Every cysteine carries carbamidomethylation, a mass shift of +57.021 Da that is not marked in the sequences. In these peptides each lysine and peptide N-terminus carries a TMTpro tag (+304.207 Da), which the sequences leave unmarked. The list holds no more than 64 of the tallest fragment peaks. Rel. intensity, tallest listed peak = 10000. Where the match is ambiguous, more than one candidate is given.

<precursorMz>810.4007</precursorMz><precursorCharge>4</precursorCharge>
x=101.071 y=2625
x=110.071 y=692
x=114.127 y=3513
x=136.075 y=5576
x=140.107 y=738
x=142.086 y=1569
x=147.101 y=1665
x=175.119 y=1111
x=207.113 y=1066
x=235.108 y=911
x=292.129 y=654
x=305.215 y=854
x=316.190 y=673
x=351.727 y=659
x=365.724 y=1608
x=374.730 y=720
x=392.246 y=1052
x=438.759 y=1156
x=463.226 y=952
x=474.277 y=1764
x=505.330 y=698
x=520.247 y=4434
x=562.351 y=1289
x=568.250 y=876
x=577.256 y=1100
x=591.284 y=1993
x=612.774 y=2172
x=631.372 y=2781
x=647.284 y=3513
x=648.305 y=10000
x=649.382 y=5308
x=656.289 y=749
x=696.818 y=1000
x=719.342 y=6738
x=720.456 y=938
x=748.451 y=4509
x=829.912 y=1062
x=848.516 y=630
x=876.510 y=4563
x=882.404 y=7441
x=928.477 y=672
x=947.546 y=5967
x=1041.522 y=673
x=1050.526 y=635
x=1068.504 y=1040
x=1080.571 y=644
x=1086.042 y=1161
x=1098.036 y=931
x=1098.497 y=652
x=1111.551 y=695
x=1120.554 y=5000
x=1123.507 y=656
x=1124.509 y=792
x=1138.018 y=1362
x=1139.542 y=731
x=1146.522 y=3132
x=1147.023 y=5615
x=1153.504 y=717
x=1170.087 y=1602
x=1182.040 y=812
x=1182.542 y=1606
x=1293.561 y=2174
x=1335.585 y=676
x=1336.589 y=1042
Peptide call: SLGSVQAPSY(+79.97)GARPVSSAASVYAGAGGSGSR (85%); else SLGSVQAPS(+79.97)YGARPVSSAASVYAGAGGSGSR (10%)
Localization is not certain.
Modified residues: phosphorylation on Y10 | Elemental formula: C128[13C]7H218N39[15N]2O49P | Precursor mass error: -0.1 ppm | Matched intensity: 74% | Protein match: Keratin, type I cytoskeletal 18 (KRT18, P05783) | Organism: Homo sapiens | Order taken from the database: P8-R13, P14-A18, S20-V21, G27-S30
Marked peaks, assuming the first:
175.119  y1
463.226  y5
520.247  y6
591.284  y7
648.305  y8
719.342  y9
882.404  y10
1068.504  y12
1139.542  y13
1146.522  y24^2
1182.040  y25^2
392.246  b1
505.330  b2
562.351  b3
649.382  b4
748.451  b5
876.510  b6
947.546  b7
829.912  b13^2
1050.526  b18^2
1086.042  b19^2
1138.018  y24-NH3^2
631.372  b4-H2O
1041.522  b18-H2O^2
1120.554  b20-H2O^2
1170.087  b21-H2O^2
720.456  a5
848.516  a6
207.113  int(YA-CO)
235.108  int(YA)
292.129  int(YAG)
101.071  Q immonium
136.075  Y immonium
305.215  cleaved tag
1147.023  y24^2 M+1
1182.542  y25^2 M+1

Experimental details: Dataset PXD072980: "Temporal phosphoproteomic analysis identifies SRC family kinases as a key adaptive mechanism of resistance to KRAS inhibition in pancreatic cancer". The biological source of the sample is Homo sapiens. Recorded for this sample: strain: Panc 04.03; material: pancreatic cancer cells. For digestion, trypsin was used. Run on Orbitrap Exploris 480, fragmented with HCD.